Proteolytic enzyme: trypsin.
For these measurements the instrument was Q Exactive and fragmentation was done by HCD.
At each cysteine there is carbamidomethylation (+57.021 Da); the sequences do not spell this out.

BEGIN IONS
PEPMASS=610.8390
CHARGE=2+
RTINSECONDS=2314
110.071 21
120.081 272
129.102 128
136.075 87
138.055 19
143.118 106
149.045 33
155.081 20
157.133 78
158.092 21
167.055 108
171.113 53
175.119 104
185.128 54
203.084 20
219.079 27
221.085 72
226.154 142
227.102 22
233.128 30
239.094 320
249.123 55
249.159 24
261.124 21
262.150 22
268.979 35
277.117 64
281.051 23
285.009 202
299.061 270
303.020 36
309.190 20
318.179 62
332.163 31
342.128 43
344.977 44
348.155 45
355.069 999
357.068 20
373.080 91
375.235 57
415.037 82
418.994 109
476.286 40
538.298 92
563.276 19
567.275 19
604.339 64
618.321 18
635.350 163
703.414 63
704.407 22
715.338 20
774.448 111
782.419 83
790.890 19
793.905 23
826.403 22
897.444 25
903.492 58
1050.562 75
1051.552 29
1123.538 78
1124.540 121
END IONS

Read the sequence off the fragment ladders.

The precursor ion (m/z 610.8390, charge 2+) has a neutral mass of 1219.663 Da.

For the y series, read from the C-terminus and start from water plus a proton (19.018):
y1 175.119: +156.101 = R
y2 262.150: +87.031 = S
y3 375.235: +113.085 = L/I
y4 476.286: +101.051 = T
y5 604.339: +128.053 = Q
y6 703.414: +99.075 = V
y7 774.448: +71.034 = A
y8 903.492: +129.044 = E
y9 1050.562: +147.070 = F
What is left from the last y ion to MH+: 170.11 = perhaps A + V, or G + L/I (order unknown)

b ions in order from the N-terminus, measured from a proton (1.007):
b2 171.113: +170.106 = perhaps A + V, or G + L/I (order unknown)
b3 318.179: +147.066 = F

These steps get as far as [gap 170.106]FEAVQTLSR, leaving the gaps open. I and L are not distinguished.

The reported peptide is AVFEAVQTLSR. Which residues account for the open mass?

AV accounts for the 170.106 gap (calc. 170.106).
The whole peptide comes to 1219.656 Da, against 1219.663 measured.

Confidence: 0.99
Ion assignments:
y(1) 175.119
y(2) 262.150
y(3) 375.235
y(4) 476.286
y(5) 604.339
y(6) 703.414
y(7) 774.448
y(8) 903.492
y(9) 1050.562
b(2) 171.113
b(3) 318.179
y(1)-NH3 158.092
a(2) 143.118
int. FEA 348.155
imm(F) 120.081